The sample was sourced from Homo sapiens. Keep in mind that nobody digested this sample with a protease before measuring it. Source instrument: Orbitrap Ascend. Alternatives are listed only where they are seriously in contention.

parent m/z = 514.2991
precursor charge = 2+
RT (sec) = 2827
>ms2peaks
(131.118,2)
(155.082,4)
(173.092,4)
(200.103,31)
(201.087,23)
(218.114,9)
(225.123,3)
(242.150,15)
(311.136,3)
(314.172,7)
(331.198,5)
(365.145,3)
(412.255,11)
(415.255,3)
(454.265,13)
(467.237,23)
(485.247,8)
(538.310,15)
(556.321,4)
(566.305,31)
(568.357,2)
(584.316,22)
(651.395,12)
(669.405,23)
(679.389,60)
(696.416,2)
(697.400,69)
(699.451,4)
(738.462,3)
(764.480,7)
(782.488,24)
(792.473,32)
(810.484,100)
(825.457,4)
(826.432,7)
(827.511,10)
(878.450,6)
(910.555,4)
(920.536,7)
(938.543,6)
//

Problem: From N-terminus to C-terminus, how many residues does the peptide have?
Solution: Residue count: 9.

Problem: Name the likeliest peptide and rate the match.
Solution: EAQRVILQA
Certainty: very high

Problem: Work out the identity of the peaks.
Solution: 218.11 y2 | 331.20 y3 | 699.45 y6 | 827.51 y7 | 201.09 b2 | 485.25 b4 | 584.32 b5 | 697.40 b6 | 810.48 b7 | 938.54 b8 | 200.10 y2-H2O | 314.17 y3-NH3 | 311.14 b3-H2O | 467.24 b4-H2O | 566.31 b5-H2O | 679.39 b6-H2O | 792.47 b7-H2O | 920.54 b8-H2O | 173.09 a2 | 556.32 a5 | 669.41 a6 | 782.49 a7 | 242.15 int LQ

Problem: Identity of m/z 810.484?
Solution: m/z 810.484, ion b7, the first 7 residues (EAQRVIL), charge 1+.

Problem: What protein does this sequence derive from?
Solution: Collagen alpha-3(VI) chain (COL6A3, P12111), residues 2754 to 2762.